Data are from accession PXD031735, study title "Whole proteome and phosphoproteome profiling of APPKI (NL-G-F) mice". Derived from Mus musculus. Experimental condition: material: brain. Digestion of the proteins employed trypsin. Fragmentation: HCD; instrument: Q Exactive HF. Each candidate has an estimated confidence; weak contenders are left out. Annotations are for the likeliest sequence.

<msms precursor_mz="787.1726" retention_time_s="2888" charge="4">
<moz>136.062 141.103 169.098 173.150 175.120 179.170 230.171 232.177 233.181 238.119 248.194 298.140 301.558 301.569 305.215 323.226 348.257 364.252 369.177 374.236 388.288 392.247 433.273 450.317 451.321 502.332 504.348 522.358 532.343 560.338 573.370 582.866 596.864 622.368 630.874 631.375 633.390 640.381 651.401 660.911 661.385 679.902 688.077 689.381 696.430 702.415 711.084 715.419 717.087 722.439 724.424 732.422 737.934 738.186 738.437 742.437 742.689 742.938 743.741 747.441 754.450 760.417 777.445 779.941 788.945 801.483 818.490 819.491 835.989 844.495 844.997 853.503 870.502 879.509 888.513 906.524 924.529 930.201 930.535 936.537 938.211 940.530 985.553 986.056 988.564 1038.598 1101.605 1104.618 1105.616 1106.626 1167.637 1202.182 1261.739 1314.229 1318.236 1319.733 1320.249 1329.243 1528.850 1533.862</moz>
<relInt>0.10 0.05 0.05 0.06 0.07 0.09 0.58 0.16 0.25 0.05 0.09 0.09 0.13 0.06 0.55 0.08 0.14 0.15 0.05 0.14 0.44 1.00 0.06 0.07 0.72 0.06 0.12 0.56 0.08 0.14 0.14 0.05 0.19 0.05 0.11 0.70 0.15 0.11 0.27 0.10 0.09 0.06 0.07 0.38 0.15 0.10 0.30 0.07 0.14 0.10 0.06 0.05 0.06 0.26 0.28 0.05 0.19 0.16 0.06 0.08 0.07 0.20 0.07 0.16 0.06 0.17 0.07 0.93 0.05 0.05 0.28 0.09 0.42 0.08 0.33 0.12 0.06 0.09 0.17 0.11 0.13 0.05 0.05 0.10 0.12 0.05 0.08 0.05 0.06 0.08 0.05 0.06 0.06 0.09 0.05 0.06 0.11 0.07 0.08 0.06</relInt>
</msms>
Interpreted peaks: 392.247 = b(1), 819.491 = y(5), 451.321 = y(1), 631.375 = b(7)-H3PO4++, 522.358 = y(2), 305.215 = tag ion, 689.381 = b(4), 888.513 = y(6)-H3PO4, 844.997 = y(11)-H3PO4++, 651.401 = y(3), 760.417 = b(5), 596.864 = b(6)++, 801.483 = y(5)-H2O, 779.941 = b(10)-H3PO4++, 633.390 = y(3)-H2O, 364.252 = a(1), 696.430 = y(8)-H3PO4++, 560.338 = b(3), 504.348 = y(2)-H2O, 722.439 = y(4), 660.911 = y(7)-H3PO4++, 661.385 = a(4), 298.140 = internal-PAE, 532.343 = a(3), 715.419 = b(9)-H3PO4++, 1261.739 = b(7)-H3PO4, 679.902 = b(8)-H3PO4++, 732.422 = a(5), 141.103 = internal-PA-CO, 169.098 = internal-PA, 369.177 = internal-PAEA
Putative IDs: {"(tmtpro)-SPAEAK(tmtpro)S(ph)PAEAK(tmtpro)S(ph)PAEAK(tmtpro)": "99%"}
Modified residues: a TMTpro tag on the N-terminus, a TMTpro tag on K6, phosphorylation on S7, a TMTpro tag on K12, phosphorylation on S13 and a TMTpro tag on K18 | Molecular formula: C107[13C]28H227N25[15N]8O46P2 | Error: -0.1 ppm | Share of listed intensity explained: 51% | Bonds covered: 10 of 17 | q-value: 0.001 | Source protein: Neurofilament heavy polypeptide (Nefh, P19246) | Species: Mus musculus